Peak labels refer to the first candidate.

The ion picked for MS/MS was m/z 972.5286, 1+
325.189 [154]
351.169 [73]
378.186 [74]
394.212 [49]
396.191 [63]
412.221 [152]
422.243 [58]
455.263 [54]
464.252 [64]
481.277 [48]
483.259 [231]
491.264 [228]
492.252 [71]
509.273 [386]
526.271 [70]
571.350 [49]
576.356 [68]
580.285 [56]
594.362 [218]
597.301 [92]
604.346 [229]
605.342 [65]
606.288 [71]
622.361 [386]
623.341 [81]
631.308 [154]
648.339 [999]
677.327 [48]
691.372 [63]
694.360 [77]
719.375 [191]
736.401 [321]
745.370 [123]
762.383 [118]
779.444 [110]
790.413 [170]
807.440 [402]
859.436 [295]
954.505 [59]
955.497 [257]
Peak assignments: 351.169 y3 | 464.252 y4 | 648.339 y6 | 762.383 y7 | 859.436 y8 | 325.189 b3 | 422.243 b4 | 509.273 b5 | 622.361 b6 | 736.401 b7 | 807.440 b8 | 631.308 y6-NH3 | 491.264 b5-H2O | 492.252 b5-NH3 | 604.346 b6-H2O | 719.375 b7-NH3 | 790.413 b8-NH3 | 481.277 a5 | 594.362 a6 | 779.444 a8 | 954.505 parent-H2O | 955.497 parent-NH3 | 396.191 internal PNPS | 412.221 internal NPSL | 483.259 internal PSLNA | 605.342 b6-H2O 13C
Best hit: LPNPSLNAF
Assignment confidence: 0.99
PTMs: none
Molecular formula: C45H69N11O13
Calculated monoisotopic mass: 971.5076 Da
Mass error: +14.1 ppm
Explained intensity: 85%
Bond coverage: 8 of 8
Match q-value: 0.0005
Protein's organism: Homo sapiens
Measured neutral mass: 971.521 Da
Order not fixed by the main ion series: none

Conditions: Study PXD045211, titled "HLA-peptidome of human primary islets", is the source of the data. The sample material stems from Homo sapiens. Islets lysed by bead beating in IGEPAL buffer; HLA-I complexes immunoprecipitated with W6/32 beads, peptides acid-eluted, 5 kDa filtered, C18 cleaned; nanoElute Aurora C18 60 min gradient on timsTOF SCP, DDA-PASEF. The sample: material: pancreatic islets; clinical group: non-diabetic donor; treatment: none (untreated); extract: HLA class I-bound peptides (W6/32 immunoprecipitation). The peptides under study were measured in the absence of a protease digestion step. These spectra were measured on timsTOF SCP.